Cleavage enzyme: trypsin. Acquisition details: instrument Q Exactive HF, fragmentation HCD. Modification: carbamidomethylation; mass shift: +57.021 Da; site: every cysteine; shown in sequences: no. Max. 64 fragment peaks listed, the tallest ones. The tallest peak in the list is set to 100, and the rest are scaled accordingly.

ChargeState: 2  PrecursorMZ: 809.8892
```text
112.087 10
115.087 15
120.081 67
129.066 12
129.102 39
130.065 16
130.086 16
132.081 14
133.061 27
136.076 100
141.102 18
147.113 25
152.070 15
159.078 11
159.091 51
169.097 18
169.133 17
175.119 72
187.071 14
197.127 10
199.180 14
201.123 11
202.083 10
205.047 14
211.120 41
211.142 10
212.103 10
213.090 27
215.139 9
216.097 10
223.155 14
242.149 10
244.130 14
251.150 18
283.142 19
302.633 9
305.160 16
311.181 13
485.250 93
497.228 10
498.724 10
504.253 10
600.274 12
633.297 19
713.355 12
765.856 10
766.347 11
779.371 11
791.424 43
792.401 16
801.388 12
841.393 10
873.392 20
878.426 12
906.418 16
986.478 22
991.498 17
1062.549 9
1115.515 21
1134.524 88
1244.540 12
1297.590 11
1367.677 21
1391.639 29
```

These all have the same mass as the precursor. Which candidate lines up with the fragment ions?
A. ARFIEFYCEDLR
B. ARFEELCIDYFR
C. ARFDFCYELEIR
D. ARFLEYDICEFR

Which one? B, ARFEELCIDYFR. Count of matched b and y ions: 3 for A, 14 for B, 3 for C and 4 for D.

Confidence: near certain, 99%
Fragment matches: {"112.087": "imm. R-NH3", "120.081": "imm. F", "136.076": "imm. Y", "175.119": "y1", "211.120": "b2-NH3", "305.160": "y2-NH3", "485.250": "y3", "504.253": "b4", "600.274": "y4", "633.297": "b5", "713.355": "y5", "765.856": "y11-NH3++", "801.388": "precursor-NH3++", "873.392": "y6", "906.418": "b7", "986.478": "y7", "1115.515": "y8", "1134.524": "b9", "1244.540": "y9", "1297.590": "b10", "1391.639": "y10"}